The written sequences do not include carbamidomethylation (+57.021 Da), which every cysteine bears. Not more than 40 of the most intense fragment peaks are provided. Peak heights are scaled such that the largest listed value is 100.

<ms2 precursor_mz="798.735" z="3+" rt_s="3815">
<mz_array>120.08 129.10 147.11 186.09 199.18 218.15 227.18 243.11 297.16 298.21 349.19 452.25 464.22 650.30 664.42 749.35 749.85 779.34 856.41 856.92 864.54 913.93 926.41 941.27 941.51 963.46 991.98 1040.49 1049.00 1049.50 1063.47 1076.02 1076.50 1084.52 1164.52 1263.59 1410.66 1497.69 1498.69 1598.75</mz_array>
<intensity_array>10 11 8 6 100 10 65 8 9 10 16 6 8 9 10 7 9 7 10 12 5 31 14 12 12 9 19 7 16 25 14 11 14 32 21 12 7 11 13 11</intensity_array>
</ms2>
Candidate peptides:
1. LLANGVDLTSFVTHFEWDMAK: high
Modified residues: none | Elemental formula: C110H164N26O32S | Monoisotopic mass: 2393.1726 Da | From protein: V-type proton ATPase subunit C 2 (ATP6V1C2, Q8NEY4) | Location: 90-110 | Residues the ladder does not order: none
Annotated peaks: immonium F = 120.08; y1-H2O+ = 129.10; y1+ = 147.11; int(AN) = 186.09; a2+ = 199.18; y2+ = 218.15; b2+ = 227.18; int(ANG) = 243.11; b3+ = 298.21; y3+ = 349.19; b5-NH3+ = 452.25; y4+ = 464.22; y5+ = 650.30; y12++ = 749.35; y12++ 13C = 749.85; y6+ = 779.34; y14++ = 856.41; y14++ 13C = 856.92; y15++ = 913.93; y7+ = 926.41; y16++ = 963.46; y17++ = 991.98; y18-NH3++ = 1040.49; y18++ = 1049.00; y18++ 13C = 1049.50; y8+ = 1063.47; y19++ = 1084.52; y9+ = 1164.52; y10+ = 1263.59; y11+ = 1410.66; y12+ = 1497.69; y12+ 13C = 1498.69; y13+ = 1598.75

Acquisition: The sample was prepared from Homo sapiens. Fragmentation was done with HCD.